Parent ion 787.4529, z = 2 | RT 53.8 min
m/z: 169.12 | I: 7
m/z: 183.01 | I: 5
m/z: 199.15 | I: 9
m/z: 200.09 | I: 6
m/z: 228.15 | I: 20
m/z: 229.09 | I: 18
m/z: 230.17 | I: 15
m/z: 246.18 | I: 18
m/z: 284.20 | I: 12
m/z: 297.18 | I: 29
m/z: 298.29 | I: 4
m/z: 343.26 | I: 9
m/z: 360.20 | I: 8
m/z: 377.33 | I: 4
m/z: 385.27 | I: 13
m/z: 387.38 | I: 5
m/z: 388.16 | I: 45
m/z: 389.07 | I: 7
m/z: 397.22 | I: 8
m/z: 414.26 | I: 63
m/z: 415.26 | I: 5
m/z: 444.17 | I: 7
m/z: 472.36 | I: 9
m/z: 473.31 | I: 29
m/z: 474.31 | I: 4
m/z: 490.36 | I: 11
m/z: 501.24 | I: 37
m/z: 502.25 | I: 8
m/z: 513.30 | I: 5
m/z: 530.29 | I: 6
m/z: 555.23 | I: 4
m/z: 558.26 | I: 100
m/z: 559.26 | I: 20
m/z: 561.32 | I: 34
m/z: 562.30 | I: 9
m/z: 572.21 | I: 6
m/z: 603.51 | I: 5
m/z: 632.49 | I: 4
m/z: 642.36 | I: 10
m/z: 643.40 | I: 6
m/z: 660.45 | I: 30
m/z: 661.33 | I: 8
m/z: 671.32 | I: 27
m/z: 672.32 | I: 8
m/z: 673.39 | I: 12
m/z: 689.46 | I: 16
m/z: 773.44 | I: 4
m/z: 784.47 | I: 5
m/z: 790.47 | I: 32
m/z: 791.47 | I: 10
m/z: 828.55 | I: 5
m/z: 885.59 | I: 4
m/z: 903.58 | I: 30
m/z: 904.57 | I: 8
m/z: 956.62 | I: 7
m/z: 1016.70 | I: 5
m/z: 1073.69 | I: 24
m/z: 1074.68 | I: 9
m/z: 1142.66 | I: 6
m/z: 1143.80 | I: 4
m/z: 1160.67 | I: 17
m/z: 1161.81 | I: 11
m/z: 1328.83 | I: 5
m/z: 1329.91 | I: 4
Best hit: (-17.03)-QYLIGLITKFPAQV
Certainty: high
PTMs: cyclisation to pyroglutamate on the N-terminus
Chemical formula: C77H120N16O19
Calculated mass: 1572.8916 Da
Intensity explained: 69%
Bond coverage: 9 of 13
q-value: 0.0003
Source protein: Beta-xylanase (xyn10A, Q0PRN5)
Stretches of unproven order: Q1-L3, P11-A12, Q13-V14
Fragment matches: y(2)-H2O at 228.15; y(2) at 246.18; a(3) at 360.20; b(3) at 388.16; b(3) M+1 at 389.07; y(4)-NH3 at 397.22; y(4) at 414.26; y(4) M+1 at 415.26; a(4) at 473.31; b(4) at 501.24; b(4) M+1 at 502.25; a(5) at 530.29; b(5) at 558.26; b(5) M+1 at 559.26; y(5) at 561.32; y(5) M+1 at 562.30; b(6) at 671.32; y(6) at 689.46; y(7)-NH3 at 773.44; b(7) at 784.47; y(7) at 790.47; y(7) M+1 at 791.47; y(8) at 903.58; y(8) M+1 at 904.57; y(9) at 1016.70; y(10) at 1073.69; y(10) M+1 at 1074.68; b(10)-H2O at 1142.66; b(10) at 1160.67; b(10) M+1 at 1161.81; b(12) at 1328.83; b(12) M+1 at 1329.91

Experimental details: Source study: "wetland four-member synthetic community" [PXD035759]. Recorded for this sample: organism: Ruminiclostridium cellulolyticum + Desulfovibrio vulgaris + Methanospirillum hungatei + Methanosaeta concilii; strain: H10 + Hildenborough + JF-1 + GP6; material: cells (quad-culture cell pellet); medium: modified VM medium with 10 g/L cellulose. Digest: trypsin. The instrument in this experiment was LTQ Orbitrap Elite; ions were fragmented by HCD. The fragment scans are low resolution (about ±0.5 m/z).